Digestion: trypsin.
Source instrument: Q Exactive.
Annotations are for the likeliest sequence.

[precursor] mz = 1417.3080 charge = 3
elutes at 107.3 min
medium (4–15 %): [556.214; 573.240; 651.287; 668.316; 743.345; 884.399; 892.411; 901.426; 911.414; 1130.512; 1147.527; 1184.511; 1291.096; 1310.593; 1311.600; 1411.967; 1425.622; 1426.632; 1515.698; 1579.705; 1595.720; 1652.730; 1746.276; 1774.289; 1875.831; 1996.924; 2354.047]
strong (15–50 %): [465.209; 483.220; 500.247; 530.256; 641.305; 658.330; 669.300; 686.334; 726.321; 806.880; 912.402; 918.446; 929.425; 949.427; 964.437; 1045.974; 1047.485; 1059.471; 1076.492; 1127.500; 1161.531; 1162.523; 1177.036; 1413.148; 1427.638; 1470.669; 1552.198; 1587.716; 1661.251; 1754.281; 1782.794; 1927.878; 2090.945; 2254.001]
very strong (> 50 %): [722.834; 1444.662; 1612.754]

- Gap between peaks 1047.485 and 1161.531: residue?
  The separation is 114.046, consistent with asparagine (N) at residue mass 114.043.

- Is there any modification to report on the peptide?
  No, there is none to report.

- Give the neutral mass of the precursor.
  4248.902 Da, the result of (m/z minus 1.00728) times 3.

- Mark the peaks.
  {"530.256": "y5", "918.446": "y8", "1047.485": "y9", "1161.531": "y10", "1444.662": "y12", "722.834": "y12++", "1515.698": "y13", "1612.754": "y14", "806.880": "y14++", "892.411": "y16++", "1927.878": "y18", "964.437": "y18++", "2090.945": "y19", "1045.974": "y19++", "2254.001": "y20", "1127.500": "y20++", "1177.036": "y21++", "1413.148": "y26++", "1470.669": "y27++", "1552.198": "y28++", "1587.716": "y29++", "1661.251": "y30++", "1754.281": "y31++", "1782.794": "y32++", "1875.831": "y33++", "500.247": "b6", "743.345": "b8", "929.425": "b9", "1076.492": "b10", "1147.527": "b11", "1310.593": "b12", "1425.622": "b13", "1996.924": "b19", "901.426": "y8-NH3", "1427.638": "y12-NH3", "1595.720": "y14-NH3", "1774.289": "y32-NH3++", "483.220": "b6-NH3", "668.316": "b7-H2O", "669.300": "b7-NH3", "726.321": "b8-NH3", "911.414": "b9-H2O", "912.402": "b9-NH3", "1059.471": "b10-NH3", "1130.512": "b11-NH3", "1652.730": "b16-H2O", "1311.600": "b12 iso1", "1426.632": "b13 iso1"}

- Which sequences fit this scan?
  IGGGTNWGWFAYDSGTNLVYYGSGNPAPWNETMRPGDNK
Confidence: 99%
Competing matches: none close